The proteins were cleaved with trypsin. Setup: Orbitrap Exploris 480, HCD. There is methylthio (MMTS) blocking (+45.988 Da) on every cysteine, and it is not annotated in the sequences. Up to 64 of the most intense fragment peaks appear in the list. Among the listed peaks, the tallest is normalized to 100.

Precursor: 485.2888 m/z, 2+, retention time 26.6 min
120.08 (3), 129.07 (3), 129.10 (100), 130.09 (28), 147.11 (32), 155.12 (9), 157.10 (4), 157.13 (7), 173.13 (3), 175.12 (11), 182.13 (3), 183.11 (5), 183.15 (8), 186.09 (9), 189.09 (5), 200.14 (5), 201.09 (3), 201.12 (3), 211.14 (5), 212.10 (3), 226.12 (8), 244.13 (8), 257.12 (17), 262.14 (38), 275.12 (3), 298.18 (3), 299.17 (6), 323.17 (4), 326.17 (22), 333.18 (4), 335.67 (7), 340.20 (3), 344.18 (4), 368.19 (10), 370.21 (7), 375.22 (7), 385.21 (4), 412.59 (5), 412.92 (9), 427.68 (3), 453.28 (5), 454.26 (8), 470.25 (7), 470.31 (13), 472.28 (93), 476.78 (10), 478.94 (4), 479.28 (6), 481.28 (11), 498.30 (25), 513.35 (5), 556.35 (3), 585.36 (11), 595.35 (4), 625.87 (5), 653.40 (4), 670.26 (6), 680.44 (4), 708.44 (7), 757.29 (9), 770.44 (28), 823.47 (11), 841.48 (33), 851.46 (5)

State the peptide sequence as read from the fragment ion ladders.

Neutral precursor mass: 968.563 Da, from m/z 485.2888 at charge 2+.

In the y series, reading runs from the C-terminus and begins at water plus a proton (19.018):
y1 147.11: +128.09 = K
y2 262.14: +115.03 = D
y3 375.22: +113.08 = L/I
y4 472.28: +97.06 = P
y5 585.36: +113.08 = L/I
y7 770.44: +185.08 = a mass that would fit A + N, or G + Q
y8 841.48: +71.04 = A
Beyond the last y ion, up to the whole peptide (MH+): 128.09 = K

b series, read from the N-terminus, starting from a proton (1.007):
b2 200.14: +199.13 = a mass that would fit A + K
b(n) 498.30: +298.16 = residues not identified by this step
b(n) 595.35: +97.05 = P
b(n) 708.44: +113.09 = L/I
b(n) 823.47: +115.03 = D
How far from the last b ion to MH+ minus water? 128.09 = K

What the steps support is KA[185.08]LPLDK; they leave the rest open. Leu and Ile weigh the same, so both are written L.

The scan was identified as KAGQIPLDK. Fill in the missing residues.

- GQ: calculated 185.080, observed 185.08
Whole peptide: calculated 968.565 Da, measured 968.563.

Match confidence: 0.99
Annotated peaks: 129.07 = internal AG | 129.10 = y(1)-H2O | 130.09 = y(1)-NH3 | 147.11 = y(1) | 182.13 = b(2)-H2O | 183.11 = b(2)-NH3 | 183.15 = internal IP-CO | 186.09 = internal GQ | 200.14 = b(2) | 211.14 = internal IP | 244.13 = y(2)-H2O | 257.12 = internal AGQ | 262.14 = y(2) | 298.18 = b(6)++ | 299.17 = internal GQI | 326.17 = internal PLD | 368.19 = b(4)-NH3 | 370.21 = internal AGQI | 375.22 = y(3) | 454.26 = y(4)-H2O | 470.31 = a(5) | 472.28 = y(4) | 476.78 = p-NH3++ | 481.28 = b(5)-NH3 | 498.30 = b(5) | 585.36 = y(5) | 595.35 = b(6) | 680.44 = a(7) | 708.44 = b(7) | 770.44 = y(7) | 823.47 = b(8) | 841.48 = y(8)